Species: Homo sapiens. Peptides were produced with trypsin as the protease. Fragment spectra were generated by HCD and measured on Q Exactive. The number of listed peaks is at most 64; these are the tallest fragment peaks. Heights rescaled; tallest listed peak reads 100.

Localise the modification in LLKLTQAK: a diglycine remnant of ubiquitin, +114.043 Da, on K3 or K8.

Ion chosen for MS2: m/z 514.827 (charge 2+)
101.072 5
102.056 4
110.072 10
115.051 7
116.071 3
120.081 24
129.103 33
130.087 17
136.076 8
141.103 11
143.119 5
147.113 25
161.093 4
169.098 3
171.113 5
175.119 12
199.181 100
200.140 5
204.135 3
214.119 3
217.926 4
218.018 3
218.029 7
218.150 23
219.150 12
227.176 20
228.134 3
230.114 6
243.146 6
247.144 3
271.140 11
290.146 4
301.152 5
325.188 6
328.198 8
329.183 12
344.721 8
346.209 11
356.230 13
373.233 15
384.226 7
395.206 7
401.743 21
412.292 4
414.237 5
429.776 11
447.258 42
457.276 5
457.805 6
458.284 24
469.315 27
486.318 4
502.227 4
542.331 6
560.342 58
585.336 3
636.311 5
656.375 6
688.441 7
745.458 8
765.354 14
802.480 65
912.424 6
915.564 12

The site turns out to be K3: LLK[+114.0429]LTQAK. The ion evidence from y(4) at 447.258, b(3) at 469.315 and y(5) at 560.342 matches a modified K3 and not a modification on K8.

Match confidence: secure, 99%
Peak annotations: imm Q (101.072), y(1)-H2O (129.103), y(1)-NH3 (130.087), y(1) (147.113), a(2) (199.181), y(2)-H2O (200.140), y(2) (218.150), b(2) (227.176), internal-TQ (230.114), internal-TQA (301.152), y(3)-H2O (328.198), y(3)-NH3 (329.183), y(3) (346.209), internal-LK[+114.0429] (356.230), y(6)^2 (401.743), internal-LTQA (414.237), y(4) (447.258), internal-K[+114.0429]LT (457.276), y(7)^2 (458.284), b(3) (469.315), y(5)-H2O (542.331), y(5) (560.342), internal-K[+114.0429]LTQ (585.336), y(6) (802.480), y(7) (915.564)